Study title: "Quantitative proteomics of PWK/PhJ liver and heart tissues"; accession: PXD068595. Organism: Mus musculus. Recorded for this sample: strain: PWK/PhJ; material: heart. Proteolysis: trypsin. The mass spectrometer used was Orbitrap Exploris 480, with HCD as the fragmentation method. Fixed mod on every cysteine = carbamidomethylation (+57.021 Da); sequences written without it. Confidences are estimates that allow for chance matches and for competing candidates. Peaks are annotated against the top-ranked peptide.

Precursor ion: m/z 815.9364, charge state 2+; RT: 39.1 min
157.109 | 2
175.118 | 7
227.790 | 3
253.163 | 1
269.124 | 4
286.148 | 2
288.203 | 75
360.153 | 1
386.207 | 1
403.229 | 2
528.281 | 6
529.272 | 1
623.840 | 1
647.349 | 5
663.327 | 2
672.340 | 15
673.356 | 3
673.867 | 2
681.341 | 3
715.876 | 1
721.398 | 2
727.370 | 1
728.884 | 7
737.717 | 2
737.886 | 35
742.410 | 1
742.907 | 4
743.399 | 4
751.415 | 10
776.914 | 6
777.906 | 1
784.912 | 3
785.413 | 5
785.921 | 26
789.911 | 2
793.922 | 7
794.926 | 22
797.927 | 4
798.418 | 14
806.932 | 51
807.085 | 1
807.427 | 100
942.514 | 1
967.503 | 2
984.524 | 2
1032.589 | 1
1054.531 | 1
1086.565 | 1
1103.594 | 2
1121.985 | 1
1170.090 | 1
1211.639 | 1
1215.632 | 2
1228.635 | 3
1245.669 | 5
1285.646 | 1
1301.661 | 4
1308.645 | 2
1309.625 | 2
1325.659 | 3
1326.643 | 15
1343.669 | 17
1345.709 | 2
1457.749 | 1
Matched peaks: y1 +R 175.118, y2 +I 288.203, y3 +D 403.229, y5 +PF 647.349, y9 1103.594, y11 +LE 1345.709, y11^2+ 673.356, y12^2+ +R 751.415, b2 +ER 286.148, b4 +LE 528.281, b6 +AQ 727.370, b8 +TR 984.524, b10 +PF 1228.635, b11 +D 1343.669, b11^2+ 672.340, b12^2+ +I 728.884, y1-H2O 157.109, y3-NH3 386.207, y9-NH3 1086.565, y10-NH3 1215.632, y12-H2O^2+ 742.410, y12-NH3^2+ 742.907, b2-NH3 269.124, b8-NH3 967.503, b11-H2O 1325.659, b11-NH3 1326.643, b11-H2O^2+ 663.327, parent-H2O^2+ 806.932, parent-NH3^2+ 807.427, int PFD 360.153
Call: ERLEAQTRPFDIR
Match confidence: confident
PTMs: none; Formula: C70H115N23O22; Monoisotopic mass: 1629.8587 Da; Mass error: -0.3 ppm; Bond coverage: 8 of 12; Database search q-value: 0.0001; Protein: Myosin-6 (Myh6, Q02566); Residues: 22-34; Neutral mass: 1629.858 Da; Order taken from the database: L3-E4, A5-Q6, T7-R8, P9-F10